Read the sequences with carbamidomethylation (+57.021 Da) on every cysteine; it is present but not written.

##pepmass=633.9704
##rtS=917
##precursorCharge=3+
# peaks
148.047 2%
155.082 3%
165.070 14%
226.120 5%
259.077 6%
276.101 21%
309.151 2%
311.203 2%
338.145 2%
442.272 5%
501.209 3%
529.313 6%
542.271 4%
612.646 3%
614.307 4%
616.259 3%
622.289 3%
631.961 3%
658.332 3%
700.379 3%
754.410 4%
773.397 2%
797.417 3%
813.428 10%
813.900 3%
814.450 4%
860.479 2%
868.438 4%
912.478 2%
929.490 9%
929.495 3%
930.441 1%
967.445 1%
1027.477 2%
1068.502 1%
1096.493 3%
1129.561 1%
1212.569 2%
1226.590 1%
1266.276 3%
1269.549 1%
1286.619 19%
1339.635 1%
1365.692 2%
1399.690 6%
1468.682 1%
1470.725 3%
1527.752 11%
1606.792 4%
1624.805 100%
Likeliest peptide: M(ox)QPGALGGGADDRESPLGR
Probability correct: 0.99
Modified residues: oxidation on M1; Formula: C76H126N26O29S; Calculated monoisotopic mass: 1898.8905 Da; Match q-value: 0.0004; Precursor neutral mass: 1898.889 Da; Stretches of unproven order: M1-Q2, G7-D11, R13-E14, P16-R19
Peak labels: 442.272 [y4] | 529.313 [y5 +S] | 814.450 [y7 +RE] | 929.490 [y8 +D] | 1286.619 [y13] | 1399.690 [y14 +L] | 1470.725 [y15 +A] | 1527.752 [y16 +G] | 1624.805 [y17 +P] | 542.271 [y17^3] | 276.101 [b2 +M(ox)Q] | 501.209 [b5 +PGA] | 614.307 [b6 +L] | 797.417 [y7-17] | 1027.477 [y9-17] | 1212.569 [y12-17] | 1606.792 [y17-18] | 868.438 [y18-17^2] | 259.077 [b2-17] | 155.082 [int. PG] | 226.120 [int. QP]

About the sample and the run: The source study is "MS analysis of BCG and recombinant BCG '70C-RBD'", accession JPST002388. Sample details: organism: Mycobacterium bovis BCG; medium: Sauton medium; extract: SDS-PAGE gel band, in-gel trypsin digest. The protein sample was treated with trypsin for digestion. MS instrument: TripleTOF 5600.